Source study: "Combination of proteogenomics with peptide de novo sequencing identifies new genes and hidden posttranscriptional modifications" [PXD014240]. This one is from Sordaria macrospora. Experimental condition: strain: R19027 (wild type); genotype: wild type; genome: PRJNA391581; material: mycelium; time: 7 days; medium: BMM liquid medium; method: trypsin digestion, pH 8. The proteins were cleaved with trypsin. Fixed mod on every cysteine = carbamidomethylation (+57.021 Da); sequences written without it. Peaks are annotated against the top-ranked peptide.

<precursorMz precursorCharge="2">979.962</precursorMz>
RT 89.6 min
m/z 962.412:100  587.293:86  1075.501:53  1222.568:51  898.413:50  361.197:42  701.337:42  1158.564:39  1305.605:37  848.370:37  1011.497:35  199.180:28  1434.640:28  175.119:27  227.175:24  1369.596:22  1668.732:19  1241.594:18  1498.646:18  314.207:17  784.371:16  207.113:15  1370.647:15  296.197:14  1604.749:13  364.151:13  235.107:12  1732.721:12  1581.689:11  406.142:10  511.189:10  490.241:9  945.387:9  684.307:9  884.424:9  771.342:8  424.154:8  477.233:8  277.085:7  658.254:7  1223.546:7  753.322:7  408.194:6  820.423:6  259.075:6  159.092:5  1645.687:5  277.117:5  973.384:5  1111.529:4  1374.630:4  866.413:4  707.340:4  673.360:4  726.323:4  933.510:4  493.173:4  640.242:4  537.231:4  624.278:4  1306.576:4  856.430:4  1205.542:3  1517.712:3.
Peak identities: [(962.412, "y7"), (587.293, "y4"), (1075.501, "y8"), (1222.568, "y9"), (898.413, "y7-CH4SO"), (361.197, "y2"), (701.337, "y5"), (1158.564, "y9-CH4SO"), (1305.605, "y10-CH4SO"), (848.370, "y6"), (1011.497, "y8-CH4SO"), (199.180, "a2"), (1434.640, "y11-CH4SO"), (175.119, "y1"), (227.175, "b2"), (1369.596, "y10"), (1498.646, "y11"), (314.207, "b3"), (784.371, "y6-CH4SO"), (207.113, "int. SF-CO"), (296.197, "b3-H2O"), (364.151, "int. SFE"), (235.107, "int. SF"), (1732.721, "y13"), (1581.689, "b13-NH3"), (406.142, "int. FEM[Oxidation]-H2O"), (511.189, "int. SFEM[Oxidation]"), (490.241, "y3"), (945.387, "y7-NH3"), (684.307, "y5-NH3"), (884.424, "b7"), (424.154, "int. FEM[Oxidation]"), (477.233, "int. LSFE"), (277.085, "int. EM[Oxidation]"), (408.194, "int. M[Oxidation]FL"), (820.423, "b7-CH4SO"), (259.075, "int. EM[Oxidation]-H2O"), (159.092, "imm(W)"), (1645.687, "y12"), (277.117, "int. FE"), (866.413, "b7-H2O"), (933.510, "b8-CH4SO"), (856.430, "a7"), (1205.542, "y9-NH3")]
Rank 1: LLSFEM[Oxidation]FLNM[Oxidation]NPEWR (0.99)
Modified residues: oxidation on M6 and oxidation on M10; Bonds covered: 13 of 14; Protein's organism: Sordaria macrospora; Precursor neutral mass: 1957.909 Da; Order not fixed by the main ion series: none